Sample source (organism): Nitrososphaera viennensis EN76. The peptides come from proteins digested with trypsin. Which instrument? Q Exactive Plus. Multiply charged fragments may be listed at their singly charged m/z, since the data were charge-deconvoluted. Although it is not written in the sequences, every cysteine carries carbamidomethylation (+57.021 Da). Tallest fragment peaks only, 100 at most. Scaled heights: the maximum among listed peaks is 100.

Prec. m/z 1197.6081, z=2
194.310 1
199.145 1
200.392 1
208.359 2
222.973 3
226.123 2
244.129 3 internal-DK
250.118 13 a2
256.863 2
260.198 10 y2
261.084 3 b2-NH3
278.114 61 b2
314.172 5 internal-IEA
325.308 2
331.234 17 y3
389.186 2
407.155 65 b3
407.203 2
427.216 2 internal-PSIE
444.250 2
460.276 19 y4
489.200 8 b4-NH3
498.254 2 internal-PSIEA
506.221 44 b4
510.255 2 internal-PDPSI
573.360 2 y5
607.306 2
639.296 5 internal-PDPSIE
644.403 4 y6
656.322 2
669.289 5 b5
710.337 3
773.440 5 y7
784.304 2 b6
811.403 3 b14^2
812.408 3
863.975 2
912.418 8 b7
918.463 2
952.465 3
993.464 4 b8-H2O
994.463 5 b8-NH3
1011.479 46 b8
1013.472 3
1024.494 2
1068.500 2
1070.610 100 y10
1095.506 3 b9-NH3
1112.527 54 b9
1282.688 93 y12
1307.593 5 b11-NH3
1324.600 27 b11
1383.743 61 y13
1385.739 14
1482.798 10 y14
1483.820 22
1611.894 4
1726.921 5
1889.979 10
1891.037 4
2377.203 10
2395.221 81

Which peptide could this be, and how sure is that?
{"NYEVYDKVTPDPSIEAIEAIK": "99%"}

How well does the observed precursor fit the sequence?
A theoretical m/z of 1197.6074 puts the error at +0.6 ppm.

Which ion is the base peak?
m/z 1070.610 is y10: the last 10 residues (PSIEAIEAIK), charge 1+.

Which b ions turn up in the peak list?
b2, b3, b4, b5, b6, b7, b8, b9, b11 and b14.